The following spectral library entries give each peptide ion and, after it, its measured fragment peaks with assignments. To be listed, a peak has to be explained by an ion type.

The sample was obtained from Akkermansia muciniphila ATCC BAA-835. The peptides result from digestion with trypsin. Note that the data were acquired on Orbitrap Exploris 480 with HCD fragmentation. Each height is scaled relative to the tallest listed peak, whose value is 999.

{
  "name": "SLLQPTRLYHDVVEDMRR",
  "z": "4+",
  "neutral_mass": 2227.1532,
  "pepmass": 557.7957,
  "ms2": {"173.128": [653, "a(2)"], "175.119": [87, "y(1)"], "201.123": [235, "b(2)"], "231.634": [275, "y(3)^2"], "242.150": [96, "internal LQ"], "314.208": [69, "b(3)"], "452.737": [187, "y(7)^2"], "510.251": [53, "y(8)^2"], "578.780": [50, "y(9)^2"], "596.305": [999, "y(14)^3"], "633.317": [187, "b(16)^3"], "638.991": [470, "y(15)^3"], "676.687": [974, "y(16)^3"], "714.380": [52, "y(17)^3"], "885.445": [98, "y(14)-17^2"], "893.948": [65, "y(14)^2"]}
}
Confidence: firm

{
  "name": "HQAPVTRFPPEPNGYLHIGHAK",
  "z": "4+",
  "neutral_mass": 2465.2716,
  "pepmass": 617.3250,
  "ms2": {"110.071": [999, "imm(H)"], "129.102": [312, "y(1)-18"], "130.086": [119, "y(1)-17"], "136.076": [315, "imm(Y)"], "147.113": [214, "y(1)"], "201.123": [115, "y(2)-17"], "218.150": [124, "y(2)"], "249.097": [138, "b(2)-17"], "266.125": [425, "b(2)"], "319.151": [133, "b(3)-18"], "331.690": [191, "y(6)^2"], "337.161": [148, "b(3)"], "412.231": [199, "y(4)"], "469.253": [202, "b(8)^2"], "525.315": [244, "y(5)"], "603.822": [244, "y(11)^2"], "612.821": [143, "prec-18^4"], "613.072": [199, "prec-17^4"], "613.320": [260, "prec-17^4+i"], "630.827": [556, "b(11)^2"], "662.372": [410, "y(6)"], "764.890": [290, "b(14)^2"], "775.458": [220, "y(7)"], "846.419": [170, "b(15)^2"], "902.957": [155, "b(16)^2"], "995.537": [255, "y(9)"], "1065.568": [143, "y(19)^2"]}
}
Confidence: firm